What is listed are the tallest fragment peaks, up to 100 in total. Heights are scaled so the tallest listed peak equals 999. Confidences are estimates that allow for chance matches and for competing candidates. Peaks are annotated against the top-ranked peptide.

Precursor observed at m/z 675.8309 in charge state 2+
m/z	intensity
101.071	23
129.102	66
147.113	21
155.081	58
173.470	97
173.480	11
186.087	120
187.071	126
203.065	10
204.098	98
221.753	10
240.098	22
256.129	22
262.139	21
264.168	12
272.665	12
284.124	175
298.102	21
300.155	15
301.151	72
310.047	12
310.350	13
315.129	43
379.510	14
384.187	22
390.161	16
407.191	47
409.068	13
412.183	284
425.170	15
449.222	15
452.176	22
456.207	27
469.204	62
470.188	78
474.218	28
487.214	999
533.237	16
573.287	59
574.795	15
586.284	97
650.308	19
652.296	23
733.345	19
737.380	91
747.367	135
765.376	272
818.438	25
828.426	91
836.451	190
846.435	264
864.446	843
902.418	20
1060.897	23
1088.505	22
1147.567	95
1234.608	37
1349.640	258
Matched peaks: y(2) at 204.098; y(4) at 390.161; y(5) at 487.214; y(6) at 586.284; b(3) at 407.191; b(6) at 652.296; b(7) at 765.376; b(8) at 864.446; b(11) at 1147.567; y(2)-H2O at 186.087; y(2)-NH3 at 187.071; y(3)-H2O at 315.129; y(5)-H2O at 469.204; y(5)-NH3 at 470.188; b(5)-H2O at 533.237; b(7)-H2O at 747.367; b(8)-H2O at 846.435; a(2) at 264.168; a(7) at 737.380; a(8) at 836.451; internal-PG at 155.081; internal-PGE at 284.124; internal-PGEQ at 412.183; imm(Q) at 101.071
Best match: KYDGSTIVPGEQG, probability 0.99
PTMs: none; Elemental formula: C58H91N15O22; Monoisotopic mass: 1349.6463 Da; Precursor error: +0.7 ppm; Bonds covered: 6 of 12; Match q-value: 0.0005; Source protein: Coactosin-like protein (COTL1, Q14019); Order not fixed by the main ion series: K1-D3, G4-T6, G10-E11, Q12-G13

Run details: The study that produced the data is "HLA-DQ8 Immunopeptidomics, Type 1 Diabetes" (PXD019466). The biological material was derived from Homo sapiens. Sample details: material: B lymphoblastoid cells (EBV-transformed), HLA-DQ8 immunopurified peptides; extract: anti-HLA-DQ immunoaffinity, acid elution. The analysis was done without digesting the sample with a protease. MS instrument: Orbitrap Fusion.